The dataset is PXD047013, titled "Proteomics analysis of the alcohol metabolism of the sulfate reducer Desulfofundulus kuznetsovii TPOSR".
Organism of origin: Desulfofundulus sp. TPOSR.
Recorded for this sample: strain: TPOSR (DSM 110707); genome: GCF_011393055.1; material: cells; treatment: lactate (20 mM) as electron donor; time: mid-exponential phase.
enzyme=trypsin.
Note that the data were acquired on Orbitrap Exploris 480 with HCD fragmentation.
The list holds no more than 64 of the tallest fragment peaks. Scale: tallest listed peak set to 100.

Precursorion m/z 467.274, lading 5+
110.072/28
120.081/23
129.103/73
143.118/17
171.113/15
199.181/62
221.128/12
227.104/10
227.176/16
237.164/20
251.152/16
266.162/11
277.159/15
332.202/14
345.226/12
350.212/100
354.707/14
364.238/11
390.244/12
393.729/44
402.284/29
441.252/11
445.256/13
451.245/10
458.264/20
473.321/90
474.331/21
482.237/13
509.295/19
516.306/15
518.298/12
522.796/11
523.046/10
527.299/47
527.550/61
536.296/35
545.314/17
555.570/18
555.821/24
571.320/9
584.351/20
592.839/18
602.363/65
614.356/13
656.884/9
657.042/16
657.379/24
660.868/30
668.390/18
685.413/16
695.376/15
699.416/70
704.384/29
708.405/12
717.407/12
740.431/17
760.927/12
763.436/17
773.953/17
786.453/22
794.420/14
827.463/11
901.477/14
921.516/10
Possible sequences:
#1 ILHKTDVGGVKIGLDSPEAVRK | high
Modifications: none
Elemental formula: C103H178N30O31
Cleavages seen: 15 of 21
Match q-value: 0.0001
Protein match: Acetyltransferase (SAMN02745219_01243, A0A1M6ELP2)
Residues: 506-527
Precursor neutral mass: 2331.334 Da
Residues whose order the peaks leave open: K4-D6, G13-L14, V20-K22
Ions assigned: y3 at 402.284, y4 at 473.321, y4^2 at 237.164, y5 at 602.363, y6 at 699.416, y6^2 at 350.212, y7 at 786.453, y7^2 at 393.729, y8 at 901.477, y8^2 at 451.245, y10^2 at 536.296, y11^2 at 592.839, y12^2 at 656.884, y15^2 at 763.436, y15^3 at 509.295, y19^3 at 657.042, y21^3 at 740.431, b2 at 227.176, b3 at 364.238, b6 at 708.405, b6^2 at 354.707, b9 at 921.516, b15^2 at 773.953, b15^3 at 516.306, b16^3 at 545.314, y1-18 at 129.103, y5-18 at 584.351, a2 at 199.181, internal-IG-28 at 143.118, internal-IG at 171.113, internal-PE at 227.104, internal-LH at 251.152, internal-HK at 266.162, internal-HKTD at 482.237, imm(H) at 110.072, y19^3 13C at 657.379